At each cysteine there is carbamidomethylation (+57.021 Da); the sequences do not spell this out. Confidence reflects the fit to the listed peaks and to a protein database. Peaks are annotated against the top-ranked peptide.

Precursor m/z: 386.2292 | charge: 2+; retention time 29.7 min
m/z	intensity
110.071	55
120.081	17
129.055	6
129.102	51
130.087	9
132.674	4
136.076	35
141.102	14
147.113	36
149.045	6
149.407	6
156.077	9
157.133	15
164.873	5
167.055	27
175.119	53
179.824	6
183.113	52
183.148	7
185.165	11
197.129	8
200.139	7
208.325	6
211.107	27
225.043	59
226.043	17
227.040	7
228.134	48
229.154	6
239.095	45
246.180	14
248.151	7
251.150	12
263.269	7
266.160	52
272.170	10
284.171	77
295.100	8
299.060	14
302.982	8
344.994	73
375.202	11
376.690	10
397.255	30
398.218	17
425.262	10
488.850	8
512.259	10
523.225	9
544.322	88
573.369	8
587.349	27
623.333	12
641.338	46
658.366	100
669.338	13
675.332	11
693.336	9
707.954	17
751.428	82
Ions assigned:
- y1 +K, 147.11
- y2 +H, 284.17
- y3 +I, 397.26
- y4 +F, 544.32
- y5 +N, 658.37
- b2 +LN, 228.13
- b3 +F, 375.20
- y1-H2O, 129.10
- y1-NH3, 130.09
- y2-H2O, 266.16
- y5-NH3, 641.34
- b2-NH3, 211.11
- a2, 200.14
- internal FIH, 398.22
- internal NFIH, 512.26
- imm. H, 110.07
- imm. F, 120.08
Top candidate: LNFIHK (highly likely); alternatively INFIHK (less likely)
PTMs: none; Theoretical neutral mass: 770.4439 Da; Share of listed intensity explained: 47%; Cleavages seen: 5 of 5; Measured neutral mass: 770.444 Da; Order not shown by the fragments: none

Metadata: The biological source of the sample is Homo sapiens. The protease used was trypsin. Acquired with HCD fragmentation.